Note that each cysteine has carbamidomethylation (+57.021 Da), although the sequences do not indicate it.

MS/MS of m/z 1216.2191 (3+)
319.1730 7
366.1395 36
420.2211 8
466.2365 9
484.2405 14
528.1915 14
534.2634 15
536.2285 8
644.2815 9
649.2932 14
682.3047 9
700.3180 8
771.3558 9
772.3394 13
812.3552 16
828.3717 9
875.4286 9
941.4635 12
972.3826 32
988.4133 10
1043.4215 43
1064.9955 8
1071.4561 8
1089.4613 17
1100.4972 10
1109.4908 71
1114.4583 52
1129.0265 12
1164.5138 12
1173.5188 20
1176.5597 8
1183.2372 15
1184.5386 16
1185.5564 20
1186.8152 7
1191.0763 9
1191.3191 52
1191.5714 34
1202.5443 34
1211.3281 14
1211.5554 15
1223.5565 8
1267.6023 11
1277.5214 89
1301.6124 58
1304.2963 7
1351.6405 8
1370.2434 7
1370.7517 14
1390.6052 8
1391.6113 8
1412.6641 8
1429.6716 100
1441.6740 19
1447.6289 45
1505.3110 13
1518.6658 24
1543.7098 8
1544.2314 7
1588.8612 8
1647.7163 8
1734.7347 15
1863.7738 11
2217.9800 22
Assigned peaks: 319.1730 [y3] | 420.2211 [y4] | 534.2634 [y5] | 649.2932 [y6] | 812.3552 [y7] | 972.3826 [y8] | 1043.4215 [y9] | 1114.4583 [y10] | 1277.5214 [y11] | 1390.6052 [y12] | 1447.6289 [y13] | 1518.6658 [y14] | 1647.7163 [y15] | 1734.7347 [y16] | 1863.7738 [y17] | 2217.9800 [y21] | 1109.4908 [y21++] | 1173.5188 [y22++] | 644.2815 [b6] | 772.3394 [b7] | 988.4133 [b9] | 1089.4613 [b10] | 1202.5443 [b11] | 1301.6124 [b12] | 1429.6716 [b13] | 1064.9955 [b20++] | 1129.0265 [b22++] | 1185.5564 [b23++] | 1164.5138 [y22-H2O++] | 1071.4561 [b10-H2O] | 536.2285 [b10-H2O++] | 1184.5386 [b11-H2O] | 1176.5597 [b23-H2O++] | 484.2405 [internal-PGSLE] | 1391.6113 [y12 13C]
Candidate: SGHSFQQSETIVQPGSLESEAGIYAACYDNTGSR
Confidence: near certain
Other contenders: none
Mods: only the fixed ones
Backbone bonds with an ion: 22 of 33
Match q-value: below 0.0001
Precursor neutral mass: 3645.635 Da

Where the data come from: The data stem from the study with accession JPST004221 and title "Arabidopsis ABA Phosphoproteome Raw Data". Taxon: Arabidopsis thaliana. Digestion was done with trypsin. Peptides were fragmented with HCD and the spectra were recorded on Q Exactive.